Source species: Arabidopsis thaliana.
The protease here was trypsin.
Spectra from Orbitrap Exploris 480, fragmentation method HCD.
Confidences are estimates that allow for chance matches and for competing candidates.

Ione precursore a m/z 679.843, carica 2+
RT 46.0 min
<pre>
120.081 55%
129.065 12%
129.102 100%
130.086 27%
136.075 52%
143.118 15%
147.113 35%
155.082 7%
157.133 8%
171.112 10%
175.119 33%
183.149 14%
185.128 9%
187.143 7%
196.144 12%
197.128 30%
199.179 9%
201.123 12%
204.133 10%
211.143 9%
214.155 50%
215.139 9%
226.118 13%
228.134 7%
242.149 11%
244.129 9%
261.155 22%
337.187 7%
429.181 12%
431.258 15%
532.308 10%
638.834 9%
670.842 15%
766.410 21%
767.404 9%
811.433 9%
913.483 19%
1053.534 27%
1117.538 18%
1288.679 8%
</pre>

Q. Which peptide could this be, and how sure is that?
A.
* QIGM(ox)FSFTGLNK - very strong

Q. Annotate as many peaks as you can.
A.
immonium F 120.08
y1-H2O 129.10
y1-NH3 130.09
IG-CO internal 143.12
y1 147.11
IG internal 171.11
a2 214.16
LN internal 228.13
b2 242.15
y2-NH3 244.13
y2 261.16
b4-NH3 429.18
y4 431.26
y5 532.31
parent-H2O 2+ 670.84
y7 766.41
y8 913.48
y10-CH4SO 1053.53
y10 1117.54

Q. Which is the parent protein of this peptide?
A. Aspartate aminotransferase, chloroplastic (ASP5, P46248), residues 397 to 408; number of other genes with the same peptide: 3.

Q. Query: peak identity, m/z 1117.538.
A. The identity of the m/z 1117.538 peak is y10: the last 10 residues (GMFSFTGLNK), charge 1+.

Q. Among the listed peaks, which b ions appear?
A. b2.

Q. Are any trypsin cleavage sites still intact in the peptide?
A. The peptide contains none.